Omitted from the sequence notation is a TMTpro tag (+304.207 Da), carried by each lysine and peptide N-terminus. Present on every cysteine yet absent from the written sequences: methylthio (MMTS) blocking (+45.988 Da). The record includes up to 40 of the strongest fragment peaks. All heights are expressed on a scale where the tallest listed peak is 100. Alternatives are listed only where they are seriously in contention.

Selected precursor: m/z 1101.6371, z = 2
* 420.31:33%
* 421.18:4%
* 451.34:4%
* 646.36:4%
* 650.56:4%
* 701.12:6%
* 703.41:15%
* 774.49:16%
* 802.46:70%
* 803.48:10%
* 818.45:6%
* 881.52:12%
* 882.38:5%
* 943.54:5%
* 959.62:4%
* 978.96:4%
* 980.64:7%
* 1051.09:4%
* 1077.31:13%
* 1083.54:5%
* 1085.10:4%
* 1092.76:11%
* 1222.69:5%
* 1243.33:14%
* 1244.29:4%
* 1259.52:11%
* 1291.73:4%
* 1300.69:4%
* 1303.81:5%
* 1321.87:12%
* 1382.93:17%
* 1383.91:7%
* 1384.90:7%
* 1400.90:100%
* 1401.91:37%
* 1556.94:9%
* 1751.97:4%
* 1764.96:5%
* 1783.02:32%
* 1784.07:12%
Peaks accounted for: none made
First choice: no reliable match

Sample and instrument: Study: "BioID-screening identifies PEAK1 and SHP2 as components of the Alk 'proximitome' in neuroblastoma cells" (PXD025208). Sample species: Homo sapiens. The sample: strain: neuroblastoma cell line expressing inducible ALK-BirA*; material: cells; extract: streptavidin pull-down of biotinylated proteins. The proteins were cleaved with trypsin. Setup: Orbitrap Fusion Lumos, CID. Expect fragment mass errors of up to 0.5 m/z.